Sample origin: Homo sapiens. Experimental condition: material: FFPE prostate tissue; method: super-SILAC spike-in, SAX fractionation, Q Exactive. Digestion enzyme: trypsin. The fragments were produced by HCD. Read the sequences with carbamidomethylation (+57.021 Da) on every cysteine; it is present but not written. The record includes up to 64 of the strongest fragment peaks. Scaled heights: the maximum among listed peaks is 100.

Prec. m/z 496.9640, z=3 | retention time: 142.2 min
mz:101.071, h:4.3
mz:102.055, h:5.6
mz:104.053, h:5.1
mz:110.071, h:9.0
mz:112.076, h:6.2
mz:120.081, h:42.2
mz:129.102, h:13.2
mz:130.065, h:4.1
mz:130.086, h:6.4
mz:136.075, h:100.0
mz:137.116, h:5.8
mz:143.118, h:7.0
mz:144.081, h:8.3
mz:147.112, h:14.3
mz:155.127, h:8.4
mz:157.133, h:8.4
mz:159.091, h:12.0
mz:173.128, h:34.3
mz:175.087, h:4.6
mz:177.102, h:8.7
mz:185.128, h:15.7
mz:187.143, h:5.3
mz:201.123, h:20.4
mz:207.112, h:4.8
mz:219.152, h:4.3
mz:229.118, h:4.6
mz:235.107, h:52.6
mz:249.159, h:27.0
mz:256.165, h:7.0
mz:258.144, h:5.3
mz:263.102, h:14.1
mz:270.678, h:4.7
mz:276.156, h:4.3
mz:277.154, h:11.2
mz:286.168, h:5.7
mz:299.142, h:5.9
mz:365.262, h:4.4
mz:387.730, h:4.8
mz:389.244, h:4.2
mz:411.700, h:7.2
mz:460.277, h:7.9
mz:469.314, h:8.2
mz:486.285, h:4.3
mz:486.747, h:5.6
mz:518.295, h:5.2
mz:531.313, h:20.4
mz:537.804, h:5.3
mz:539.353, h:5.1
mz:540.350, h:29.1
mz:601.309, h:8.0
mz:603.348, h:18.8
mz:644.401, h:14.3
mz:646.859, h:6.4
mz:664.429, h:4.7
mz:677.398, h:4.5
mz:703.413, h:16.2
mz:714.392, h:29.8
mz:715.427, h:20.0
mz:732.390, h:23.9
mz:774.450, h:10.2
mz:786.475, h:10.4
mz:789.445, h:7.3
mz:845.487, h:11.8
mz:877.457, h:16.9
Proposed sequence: (ac)-KVAKAYAALAALEK
Confidence: high, 95%
Other possibilities: -
PTMs: acetylation on the N-terminus
Formula: C69H117N17O19
Monoisotopic mass: 1487.8712 Da
Precursor error: -0.7 ppm
Matched intensity: 40%
Backbone bonds with an ion: 10 of 13
Protein's organism: Homo sapiens
Order taken from the database: K1-K4
Fragment annotation: [(136.08, "immonium Y"), (540.35, "b(5)"), (531.31, "y(5)"), (715.43, "y(7)"), (703.41, "b(6)"), (644.40, "y(6)"), (147.11, "y(1)"), (129.10, "y(1)-H2O"), (845.49, "b(8)"), (786.48, "y(8)"), (774.45, "b(7)"), (469.31, "b(4)"), (460.28, "y(4)"), (143.12, "a(1)"), (256.17, "internal AAL"), (130.09, "y(1)-NH3"), (102.06, "immonium E"), (258.14, "y(2)-H2O"), (387.73, "b(7)++"), (270.68, "b(5)++"), (276.16, "y(2)"), (389.24, "y(3)")]